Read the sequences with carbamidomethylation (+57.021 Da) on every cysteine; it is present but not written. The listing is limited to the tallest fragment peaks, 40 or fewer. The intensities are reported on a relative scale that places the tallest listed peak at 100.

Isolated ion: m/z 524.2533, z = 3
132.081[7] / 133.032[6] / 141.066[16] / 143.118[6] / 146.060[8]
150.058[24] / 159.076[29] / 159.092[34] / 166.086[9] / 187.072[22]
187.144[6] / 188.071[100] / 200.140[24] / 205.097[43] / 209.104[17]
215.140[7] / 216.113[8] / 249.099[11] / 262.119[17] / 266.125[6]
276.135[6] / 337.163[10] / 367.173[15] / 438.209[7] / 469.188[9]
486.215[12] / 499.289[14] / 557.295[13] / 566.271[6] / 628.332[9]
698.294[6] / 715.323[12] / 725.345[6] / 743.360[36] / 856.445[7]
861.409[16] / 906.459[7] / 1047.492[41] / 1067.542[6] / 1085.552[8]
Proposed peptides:
1) GEAKIEDLTQHAQM (confidence 99%)
Chemical formula: C65H107N19O24S
Matched intensity: 36%
Backbone bonds with an ion: 7 of 13
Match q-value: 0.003
Protein: Nascent polypeptide-associated complex subunit alpha (icd-2, Q86S66)
Position in protein: 110-123
Species: Caenorhabditis elegans
Matched peaks:
132.081[7] = ? / 133.032[6] = ? / 141.066[16] = ? / 143.118[6] = ? / 146.060[8] = ?
150.058[24] = y1 / 159.076[29] = a2 / 159.092[34] = ? / 166.086[9] = ? / 187.072[22] = b2
187.144[6] = ? / 188.071[100] = ? / 200.140[24] = ? / 205.097[43] = ? / 209.104[17] = ?
215.140[7] = ? / 216.113[8] = ? / 249.099[11] = ? / 262.119[17] = ? / 266.125[6] = ?
276.135[6] = ? / 337.163[10] = int. QHA / 367.173[15] = int. TQH / 438.209[7] = int. TQHA / 469.188[9] = y4-NH3
486.215[12] = y4 / 499.289[14] = b5 / 557.295[13] = ? / 566.271[6] = ? / 628.332[9] = b6
698.294[6] = y6-NH3 / 715.323[12] = y6 / 725.345[6] = b7-H2O / 743.360[36] = b7 / 856.445[7] = b8
861.409[16] = ? / 906.459[7] = ? / 1047.492[41] = ? / 1067.542[6] = b10-H2O / 1085.552[8] = b10

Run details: Species sampled: Caenorhabditis elegans. Experimental condition: strain: syp-4::ha(ie29); gfp::cosa-1(meIs8); genotype: HA-tagged SYP-4, GFP-tagged COSA-1; material: meiotic nuclei from germline; time: young adult (48 hours after L1); medium: peptone-enriched nematode growth medium with E. coli OP50; treatment: bait: anti-HA antibody (SYP-4::HA); extract: anti-HA immunoprecipitation, in-gel digestion. Protease for the digest: chymotrypsin.